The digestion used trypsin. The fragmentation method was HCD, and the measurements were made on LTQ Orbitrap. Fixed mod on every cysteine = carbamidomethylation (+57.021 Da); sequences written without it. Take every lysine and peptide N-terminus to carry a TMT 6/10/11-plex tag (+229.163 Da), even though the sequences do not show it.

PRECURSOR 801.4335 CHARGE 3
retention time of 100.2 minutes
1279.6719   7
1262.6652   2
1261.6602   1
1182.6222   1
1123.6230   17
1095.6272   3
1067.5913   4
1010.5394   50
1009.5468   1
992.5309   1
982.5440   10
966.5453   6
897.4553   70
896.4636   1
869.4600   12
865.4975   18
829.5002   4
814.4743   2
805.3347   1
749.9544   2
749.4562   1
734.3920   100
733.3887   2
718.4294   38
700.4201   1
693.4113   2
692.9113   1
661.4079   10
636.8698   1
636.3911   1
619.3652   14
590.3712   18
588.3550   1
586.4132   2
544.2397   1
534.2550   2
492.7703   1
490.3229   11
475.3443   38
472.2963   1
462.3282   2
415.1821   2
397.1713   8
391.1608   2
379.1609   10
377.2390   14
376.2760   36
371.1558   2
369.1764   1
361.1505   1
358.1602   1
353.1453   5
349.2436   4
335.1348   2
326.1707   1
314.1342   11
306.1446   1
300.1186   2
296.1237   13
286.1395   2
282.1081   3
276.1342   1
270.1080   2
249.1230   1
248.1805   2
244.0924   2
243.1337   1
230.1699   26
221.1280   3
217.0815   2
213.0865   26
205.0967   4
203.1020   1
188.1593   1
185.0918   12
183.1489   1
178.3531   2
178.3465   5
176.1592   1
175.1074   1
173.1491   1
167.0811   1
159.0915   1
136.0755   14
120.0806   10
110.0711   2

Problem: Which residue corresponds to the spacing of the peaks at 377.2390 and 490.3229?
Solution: Gap: 113.0839 | Match: leucine or isoleucine (L/I) | Residue mass: 113.0841

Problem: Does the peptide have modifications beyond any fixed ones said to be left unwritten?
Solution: No, none to report.

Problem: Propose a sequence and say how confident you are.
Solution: FIEDYLLPDTTFGADVK
Confidence: 99%
Competing matches: none found

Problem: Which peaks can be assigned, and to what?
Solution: {"y1 +K": 376.2760, "y2 +V": 475.3443, "y3 +D": 590.3712, "y4 +A": 661.4079, "y5 +G": 718.4294, "y6 +F": 865.4975, "y7 +T": 966.5453, "y8 +T": 1067.5913, "y9 +D": 1182.6222, "y10 +P": 1279.6719, "b1 +F": 377.2390, "b2 +I": 490.3229, "b3 +E": 619.3652, "b4 +D": 734.3920, "b5 +Y": 897.4553, "b6 +L": 1010.5394, "b7 +L": 1123.6230, "y5-H2O": 700.4201, "y10-H2O": 1261.6602, "b6-H2O": 992.5309, "a1": 349.2436, "a2": 462.3282, "a5": 869.4600, "a6": 982.5440, "a7": 1095.6272, "TT-CO internal": 175.1074, "PD-CO internal": 185.0918, "TT internal": 203.1020, "FG internal": 205.0967, "PD internal": 213.0865, "DT internal": 217.0815, "TF-CO internal": 221.1280, "IE internal": 243.1337, "GAD internal": 244.0924, "TF internal": 249.1230, "FGA internal": 276.1342, "ADV internal": 286.1395, "PDT-H2O internal": 296.1237, "TFG internal": 306.1446, "PDT internal": 314.1342, "LPD internal": 326.1707, "IED internal": 358.1602, "FGAD internal": 391.1608, "PDTT internal": 415.1821, "imm(F)": 120.0806, "imm(Y)": 136.0755, "tag ion": 230.1699, "y10-H2O M+1": 1262.6652}

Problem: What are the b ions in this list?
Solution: b1, b2, b3, b4, b5, b6 and b7.

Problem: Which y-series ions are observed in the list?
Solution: y1, y2, y3, y4, y5, y6, y7, y8, y9 and y10.

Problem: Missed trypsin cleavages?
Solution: Zero missed sites.